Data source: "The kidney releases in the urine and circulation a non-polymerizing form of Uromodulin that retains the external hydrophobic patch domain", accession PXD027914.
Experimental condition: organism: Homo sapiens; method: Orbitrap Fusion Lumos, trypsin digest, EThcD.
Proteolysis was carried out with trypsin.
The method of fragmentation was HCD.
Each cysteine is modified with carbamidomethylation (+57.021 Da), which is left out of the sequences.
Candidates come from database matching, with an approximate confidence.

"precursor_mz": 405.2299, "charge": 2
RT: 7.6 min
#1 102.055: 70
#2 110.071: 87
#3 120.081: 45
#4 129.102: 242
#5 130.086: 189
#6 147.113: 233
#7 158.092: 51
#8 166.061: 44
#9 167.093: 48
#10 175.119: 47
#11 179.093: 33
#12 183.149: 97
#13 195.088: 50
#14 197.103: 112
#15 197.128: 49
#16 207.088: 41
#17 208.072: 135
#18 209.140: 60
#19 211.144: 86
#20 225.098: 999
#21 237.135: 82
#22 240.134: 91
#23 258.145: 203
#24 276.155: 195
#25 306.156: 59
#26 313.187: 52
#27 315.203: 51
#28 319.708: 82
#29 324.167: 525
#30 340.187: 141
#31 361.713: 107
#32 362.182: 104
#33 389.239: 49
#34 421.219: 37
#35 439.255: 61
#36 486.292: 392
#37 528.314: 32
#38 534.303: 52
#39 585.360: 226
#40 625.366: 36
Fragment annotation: 102.055 immonium E, 110.071 immonium H, 129.102 y1-H2O, 130.086 y1-NH3, 147.113 y1, 183.149 int(PI-CO), 197.103 a2, 197.128 int(VP), 207.088 b2-H2O, 209.140 int(HV-CO), 211.144 int(PI), 225.098 b2, 237.135 int(HV), 258.145 y2-H2O, 276.155 y2, 306.156 b3-H2O, 324.167 b3, 340.187 int(PIE), 361.713 y6 2+, 389.239 y3, 421.219 b4, 439.255 int(VPIE), 486.292 y4, 534.303 b5, 585.360 y5
Best match: SHVPIEK
P(correct): 99%
Molecular formula: C36H60N10O11
Calculated mass: 808.4443 Da
Bond coverage: 6 of 6
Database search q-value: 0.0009
Neutral mass: 808.445 Da
Specificity: one end was not made by the enzyme
Order not shown by the fragments: none